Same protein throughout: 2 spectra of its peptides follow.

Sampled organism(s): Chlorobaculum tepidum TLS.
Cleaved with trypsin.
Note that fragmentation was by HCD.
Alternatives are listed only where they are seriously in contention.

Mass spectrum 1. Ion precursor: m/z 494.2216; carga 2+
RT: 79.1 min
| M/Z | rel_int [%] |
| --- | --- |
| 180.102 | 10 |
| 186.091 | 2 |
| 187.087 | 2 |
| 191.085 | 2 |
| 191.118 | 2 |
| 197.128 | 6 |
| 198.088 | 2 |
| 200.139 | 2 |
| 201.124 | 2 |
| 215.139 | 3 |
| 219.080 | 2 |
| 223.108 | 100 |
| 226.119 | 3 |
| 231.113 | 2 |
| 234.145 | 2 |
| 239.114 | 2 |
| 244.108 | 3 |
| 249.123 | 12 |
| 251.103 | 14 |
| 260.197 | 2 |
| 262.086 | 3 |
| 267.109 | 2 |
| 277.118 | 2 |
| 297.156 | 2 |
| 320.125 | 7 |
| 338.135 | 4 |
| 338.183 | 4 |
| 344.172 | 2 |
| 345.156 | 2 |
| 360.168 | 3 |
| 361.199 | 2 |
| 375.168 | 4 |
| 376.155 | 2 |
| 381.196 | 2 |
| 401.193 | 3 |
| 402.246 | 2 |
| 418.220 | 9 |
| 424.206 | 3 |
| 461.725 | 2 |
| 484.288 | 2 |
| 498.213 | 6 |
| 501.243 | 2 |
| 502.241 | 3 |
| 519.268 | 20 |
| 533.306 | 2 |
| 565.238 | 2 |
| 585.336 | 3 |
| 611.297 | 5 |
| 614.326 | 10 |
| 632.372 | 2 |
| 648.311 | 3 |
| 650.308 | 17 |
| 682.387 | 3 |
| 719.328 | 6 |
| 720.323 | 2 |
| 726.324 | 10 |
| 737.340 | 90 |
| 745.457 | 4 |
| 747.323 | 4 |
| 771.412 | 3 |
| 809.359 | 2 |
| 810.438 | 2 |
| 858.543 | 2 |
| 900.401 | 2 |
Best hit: SYSMTGWR [99%]
Fragment matches:
191.085,SM-CO internal
219.080,SM internal
223.108,a2
244.108,GW internal
251.103,b2
320.125,b3-H2O
338.135,b3
344.172,y2-NH3
345.156,TGW internal
360.168,y6-H2O^2
361.199,y2
401.193,y3-NH3
418.220,y3
502.241,y4-NH3
519.268,y4
650.308,y5
719.328,y6-H2O
737.340,y6
900.401,y7
Probable second peptide in the scan: KLLVTTVGR [z=2] - y5 533.306, y6 632.372, y7 745.457, y8 858.543

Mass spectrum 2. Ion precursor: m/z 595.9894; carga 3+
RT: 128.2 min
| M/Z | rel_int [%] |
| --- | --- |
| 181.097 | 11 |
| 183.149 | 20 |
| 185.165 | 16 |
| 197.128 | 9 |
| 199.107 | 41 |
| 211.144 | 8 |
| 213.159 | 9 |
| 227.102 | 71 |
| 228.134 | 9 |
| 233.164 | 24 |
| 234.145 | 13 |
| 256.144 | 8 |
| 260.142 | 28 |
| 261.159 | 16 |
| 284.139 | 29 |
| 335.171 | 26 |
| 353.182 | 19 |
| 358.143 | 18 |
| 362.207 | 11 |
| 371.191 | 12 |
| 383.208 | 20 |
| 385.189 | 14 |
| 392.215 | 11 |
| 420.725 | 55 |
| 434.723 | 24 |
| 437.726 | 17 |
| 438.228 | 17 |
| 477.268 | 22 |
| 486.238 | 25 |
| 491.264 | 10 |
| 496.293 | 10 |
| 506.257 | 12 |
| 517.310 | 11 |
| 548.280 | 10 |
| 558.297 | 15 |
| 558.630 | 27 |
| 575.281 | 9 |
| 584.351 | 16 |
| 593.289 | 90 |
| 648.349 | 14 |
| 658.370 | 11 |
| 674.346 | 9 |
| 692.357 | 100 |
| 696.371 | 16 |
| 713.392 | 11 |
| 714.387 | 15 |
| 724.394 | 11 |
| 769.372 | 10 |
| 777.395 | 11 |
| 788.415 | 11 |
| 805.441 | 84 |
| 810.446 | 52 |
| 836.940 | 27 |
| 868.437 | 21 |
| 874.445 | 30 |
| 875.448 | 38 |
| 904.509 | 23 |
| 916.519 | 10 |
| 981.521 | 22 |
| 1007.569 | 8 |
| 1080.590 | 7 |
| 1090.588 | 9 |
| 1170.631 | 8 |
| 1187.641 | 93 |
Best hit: IPEMKPWVIVSNGTSK [99%]
Fragment matches:
183.149,a2
211.144,b2
234.145,y2
358.143,PEM internal
383.208,PWV internal
392.215,y4
486.238,PEMK internal
491.264,b8^2
496.293,PWVI internal
506.257,y5
558.297,y15^3
558.630,y15^3 M+1
575.281,y6-H2O
593.289,y6
658.370,y12^2
674.346,y7-H2O
692.357,y7
696.371,b6
769.372,PEMKPW internal
788.415,y14^2
805.441,y8
836.940,y15^2
904.509,y9
981.521,b8
1090.588,y10
1187.641,y11
Probable second peptide in the scan: LFTPGPTPVPENVM(+15.99)LR [z=3] - b2 261.159, b3 362.207, y5 648.349, y6 777.395, y7 874.445

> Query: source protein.
Aspartate/prephenate aminotransferase (CT0966, Q8KDS8).

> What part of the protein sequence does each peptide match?
IPEMKPWVIVSNGTSK (228-243), SYSMTGWR (244-251).

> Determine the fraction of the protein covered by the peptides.
6%, that is 24 of 400 residues.